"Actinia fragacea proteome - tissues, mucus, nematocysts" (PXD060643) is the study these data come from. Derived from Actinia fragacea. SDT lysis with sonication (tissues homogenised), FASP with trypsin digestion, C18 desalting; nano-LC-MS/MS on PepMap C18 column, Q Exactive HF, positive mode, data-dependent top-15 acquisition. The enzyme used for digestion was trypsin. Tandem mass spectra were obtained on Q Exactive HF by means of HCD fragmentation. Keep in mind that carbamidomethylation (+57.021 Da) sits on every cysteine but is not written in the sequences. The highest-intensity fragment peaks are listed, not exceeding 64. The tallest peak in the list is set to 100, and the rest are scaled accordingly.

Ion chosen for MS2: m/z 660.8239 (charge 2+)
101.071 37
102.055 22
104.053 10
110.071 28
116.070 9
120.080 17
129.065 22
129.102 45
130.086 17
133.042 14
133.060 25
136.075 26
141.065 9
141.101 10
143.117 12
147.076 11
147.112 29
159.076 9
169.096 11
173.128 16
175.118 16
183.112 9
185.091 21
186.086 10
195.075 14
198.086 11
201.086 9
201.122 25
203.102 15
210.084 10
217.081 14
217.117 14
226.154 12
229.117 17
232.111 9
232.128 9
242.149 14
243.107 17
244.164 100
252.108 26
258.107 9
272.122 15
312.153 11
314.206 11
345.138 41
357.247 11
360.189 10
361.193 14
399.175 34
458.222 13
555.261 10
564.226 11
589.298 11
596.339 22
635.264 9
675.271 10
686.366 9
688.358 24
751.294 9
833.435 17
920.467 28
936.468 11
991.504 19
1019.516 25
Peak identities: y1 147.112, y2 244.164, y3 357.247, y6 686.366, y7 833.435, y8 920.467, y9 991.504, b2 129.065, b3 186.086, b4 243.107, y1-18 129.102, y1-17 130.086, y2-18 226.154, a2 101.071, Imm-E 102.055, Imm-F 120.080
Best candidate: AGGGSASFEEAIPK (secure)
Modifications: none; Explained intensity: 36%; Protein: Aspartyl aminopeptidase (LOC116295452, A0A6P8HRV8); Observed mass: 1319.633 Da; Specificity: one end was not made by the enzyme; Residues the ladder does not order: A1-G2, E9-A11